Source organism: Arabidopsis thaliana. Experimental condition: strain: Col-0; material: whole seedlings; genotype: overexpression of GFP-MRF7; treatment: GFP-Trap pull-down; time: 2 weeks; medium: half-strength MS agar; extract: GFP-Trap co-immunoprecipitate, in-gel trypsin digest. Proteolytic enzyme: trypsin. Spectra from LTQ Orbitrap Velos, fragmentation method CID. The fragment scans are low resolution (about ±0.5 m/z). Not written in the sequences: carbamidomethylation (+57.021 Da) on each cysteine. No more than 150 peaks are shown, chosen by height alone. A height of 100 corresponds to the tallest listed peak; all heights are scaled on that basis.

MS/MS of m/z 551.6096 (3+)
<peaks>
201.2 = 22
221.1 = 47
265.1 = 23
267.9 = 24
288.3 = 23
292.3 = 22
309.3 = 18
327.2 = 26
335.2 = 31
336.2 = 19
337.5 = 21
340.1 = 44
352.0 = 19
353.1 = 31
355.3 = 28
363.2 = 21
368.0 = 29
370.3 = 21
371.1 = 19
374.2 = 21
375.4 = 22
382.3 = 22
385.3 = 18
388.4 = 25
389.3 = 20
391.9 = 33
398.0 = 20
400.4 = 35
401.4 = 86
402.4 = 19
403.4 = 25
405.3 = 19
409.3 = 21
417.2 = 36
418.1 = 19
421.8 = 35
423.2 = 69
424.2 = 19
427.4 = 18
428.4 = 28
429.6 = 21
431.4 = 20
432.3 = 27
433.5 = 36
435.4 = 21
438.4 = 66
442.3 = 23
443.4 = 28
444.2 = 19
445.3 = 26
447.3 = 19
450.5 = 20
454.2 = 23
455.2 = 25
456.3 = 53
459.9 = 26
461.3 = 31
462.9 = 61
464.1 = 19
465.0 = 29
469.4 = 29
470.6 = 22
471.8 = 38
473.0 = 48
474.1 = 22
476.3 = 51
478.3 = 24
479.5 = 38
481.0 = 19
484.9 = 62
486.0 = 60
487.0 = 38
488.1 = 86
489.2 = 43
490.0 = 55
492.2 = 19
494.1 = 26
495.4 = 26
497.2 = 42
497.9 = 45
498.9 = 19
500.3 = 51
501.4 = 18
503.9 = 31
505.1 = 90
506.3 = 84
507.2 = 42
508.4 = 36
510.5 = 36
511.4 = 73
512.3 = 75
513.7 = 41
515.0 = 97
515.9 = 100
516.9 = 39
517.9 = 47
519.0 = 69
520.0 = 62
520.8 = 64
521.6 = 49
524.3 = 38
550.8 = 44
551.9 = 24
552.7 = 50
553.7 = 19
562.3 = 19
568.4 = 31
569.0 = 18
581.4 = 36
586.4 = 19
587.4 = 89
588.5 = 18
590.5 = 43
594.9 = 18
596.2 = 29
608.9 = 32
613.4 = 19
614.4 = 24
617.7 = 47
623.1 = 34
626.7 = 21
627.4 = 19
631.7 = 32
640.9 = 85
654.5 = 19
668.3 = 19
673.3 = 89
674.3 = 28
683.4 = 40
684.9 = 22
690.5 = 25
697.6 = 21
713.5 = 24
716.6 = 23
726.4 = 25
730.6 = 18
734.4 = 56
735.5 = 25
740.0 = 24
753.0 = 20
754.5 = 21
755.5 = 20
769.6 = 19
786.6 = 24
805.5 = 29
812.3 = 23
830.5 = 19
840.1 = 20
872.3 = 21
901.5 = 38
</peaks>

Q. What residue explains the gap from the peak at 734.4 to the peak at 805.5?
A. Observed 71.1, residue mass 71.0, matched to alanine (A).

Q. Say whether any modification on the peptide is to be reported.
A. Yes. Modification(s): oxidation on M11.

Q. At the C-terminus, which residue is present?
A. R = arginine.

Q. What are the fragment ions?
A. 288.3 y2 +LR, 401.4 y3 +I, 500.3 y4 +V, 587.4 y5 +S, 734.4 y6 +M[+15.9949], 805.5 y7 +A, 511.4 y9²⁺ +SE, 590.5 y11²⁺ +SA, 640.9 y12²⁺ +T, 683.4 b14²⁺, 740.0 b15²⁺ +L, 201.2 b2 or y3²⁺, 402.4 y3 iso1, 501.4 y4 iso1, 588.5 y5 iso1, 735.5 y6 iso1

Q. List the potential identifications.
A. EATATSASEAM[+15.9949]SVILR
Confidence: secure, 99%
Other contenders: none in contention

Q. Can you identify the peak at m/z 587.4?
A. m/z 587.4 is y5: the last 5 residues (SVILR), charge 1+.

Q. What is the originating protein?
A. (thale cress) hypothetical protein (AT9943_LOCUS7539, A0A7G2EAQ3), residues 42 to 57; number of other genes with the same peptide: 3.

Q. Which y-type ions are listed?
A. y2, y3, y4, y5, y6, y7, y9, y11 and y12.

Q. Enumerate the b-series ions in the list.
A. b14 and b15.